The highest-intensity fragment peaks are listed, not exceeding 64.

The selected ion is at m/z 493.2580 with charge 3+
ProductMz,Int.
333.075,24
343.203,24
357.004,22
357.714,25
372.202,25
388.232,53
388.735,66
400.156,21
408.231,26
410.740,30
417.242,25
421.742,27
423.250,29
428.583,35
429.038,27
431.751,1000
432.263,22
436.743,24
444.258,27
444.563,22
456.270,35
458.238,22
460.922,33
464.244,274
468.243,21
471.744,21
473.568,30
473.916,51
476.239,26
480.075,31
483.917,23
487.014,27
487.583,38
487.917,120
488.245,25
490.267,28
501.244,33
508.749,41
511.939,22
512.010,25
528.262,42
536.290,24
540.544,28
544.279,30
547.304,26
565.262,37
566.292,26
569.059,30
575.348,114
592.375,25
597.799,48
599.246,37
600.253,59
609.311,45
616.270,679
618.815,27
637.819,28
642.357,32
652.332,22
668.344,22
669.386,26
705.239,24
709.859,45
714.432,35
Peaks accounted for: y5 575.348 | y7²⁺ 431.751 | b3 372.202 | b4 501.244 | b5 616.270 | b8²⁺ 508.749 | y4-H2O 444.258 | y6-NH3 714.432 | y6-NH3²⁺ 357.714 | y11-H2O²⁺ 652.332 | b5-NH3 599.246 | prec-NH3³⁺ 487.583
Proposed sequence: RQSEDMRILSRS
Conf.: strong
Could also be: none in contention
Modified residues: none
Calculated mass: 1476.7467 Da
Error: +3.7 ppm
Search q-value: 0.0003
Neutral mass: 1476.752 Da

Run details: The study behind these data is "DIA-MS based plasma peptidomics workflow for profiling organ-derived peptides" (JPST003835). Sample origin: Mus musculus. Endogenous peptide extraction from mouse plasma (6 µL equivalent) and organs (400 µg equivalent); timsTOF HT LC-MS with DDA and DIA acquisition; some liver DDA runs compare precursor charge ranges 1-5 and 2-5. The sample: material: hippocampus; extract: endogenous peptide extract. Undigested sample; no protease applied. Tandem mass spectra were obtained on timsTOF HT.